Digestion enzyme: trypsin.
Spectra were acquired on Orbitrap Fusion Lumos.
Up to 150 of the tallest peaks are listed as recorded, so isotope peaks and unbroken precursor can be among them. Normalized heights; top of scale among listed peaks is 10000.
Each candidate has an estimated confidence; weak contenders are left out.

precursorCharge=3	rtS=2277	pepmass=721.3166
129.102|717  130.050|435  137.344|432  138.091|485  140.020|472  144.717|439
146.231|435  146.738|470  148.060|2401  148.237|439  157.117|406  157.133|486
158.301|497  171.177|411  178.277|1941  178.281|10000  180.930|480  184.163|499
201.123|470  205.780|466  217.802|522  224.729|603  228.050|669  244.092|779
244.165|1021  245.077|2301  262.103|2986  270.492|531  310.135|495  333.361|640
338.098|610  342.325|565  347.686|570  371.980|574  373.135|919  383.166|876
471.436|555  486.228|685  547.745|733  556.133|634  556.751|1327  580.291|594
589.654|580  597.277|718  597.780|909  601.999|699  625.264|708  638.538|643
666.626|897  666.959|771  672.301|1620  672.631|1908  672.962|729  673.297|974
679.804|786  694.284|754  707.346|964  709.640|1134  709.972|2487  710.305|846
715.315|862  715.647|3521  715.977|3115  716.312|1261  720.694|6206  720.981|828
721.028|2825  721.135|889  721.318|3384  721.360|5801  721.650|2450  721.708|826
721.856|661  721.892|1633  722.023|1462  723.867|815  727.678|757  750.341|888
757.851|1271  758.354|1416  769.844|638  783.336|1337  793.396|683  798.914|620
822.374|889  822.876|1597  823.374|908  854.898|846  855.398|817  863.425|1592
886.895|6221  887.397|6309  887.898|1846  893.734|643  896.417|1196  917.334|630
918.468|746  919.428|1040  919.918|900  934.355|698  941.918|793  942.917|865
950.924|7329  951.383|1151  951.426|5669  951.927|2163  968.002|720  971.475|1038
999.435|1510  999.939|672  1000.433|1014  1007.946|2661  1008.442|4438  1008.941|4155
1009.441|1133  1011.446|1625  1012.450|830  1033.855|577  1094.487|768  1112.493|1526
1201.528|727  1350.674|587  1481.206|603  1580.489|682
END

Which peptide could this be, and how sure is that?
KSDFM(ox)SALDTVM(ox)REEQNE [0.99]

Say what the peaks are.
130.050: y(1)-18; 148.060: y(1); 201.123: int TV; 244.092: y(2)-18; 245.077: y(2)-17; 262.103: y(2); 373.135: y(3)-17; 383.166: b(7)-18^2; 547.745: b(10)-18^2; 556.751: b(10)^2; 597.277: b(11)-18^2; 597.780: b(11)-18^2 isotope; 625.264: b(5); 679.804: b(12)^2; 694.284: b(6)-18; 715.315: prec-18^3; 715.647: prec-17^3; 715.977: prec-17^3 isotope; 716.312: prec-17^3 2nd isotope; 721.318: prec^3; 721.650: prec^3 isotope; 757.851: b(13)^2; 758.354: b(13)^2 isotope; 783.336: b(7); 822.374: b(14)^2; 822.876: b(14)^2 isotope; 823.374: b(14)^2 2nd isotope; 886.895: b(15)^2; 887.397: b(15)^2 isotope; 887.898: b(15)^2 2nd isotope; 896.417: b(8); 934.355: y(7)-17; 941.918: b(16)-18^2; 950.924: b(16)^2; 951.383: y(7); 951.426: b(16)^2 isotope; 951.927: b(16)^2 2nd isotope; 999.435: b(17)-17^2; 999.939: b(17)-17^2 isotope; 1000.433: b(17)-17^2 2nd isotope; 1007.946: b(17)^2; 1008.442: b(17)^2 isotope; 1008.941: b(17)^2 2nd isotope; 1009.441: b(17)^2 3rd isotope; 1011.446: b(9); 1012.450: b(9) isotope; 1094.487: b(10)-18; 1112.493: b(10)

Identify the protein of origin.
Ribonuclease M5 (rnmV, P37547), residues 169 to 186.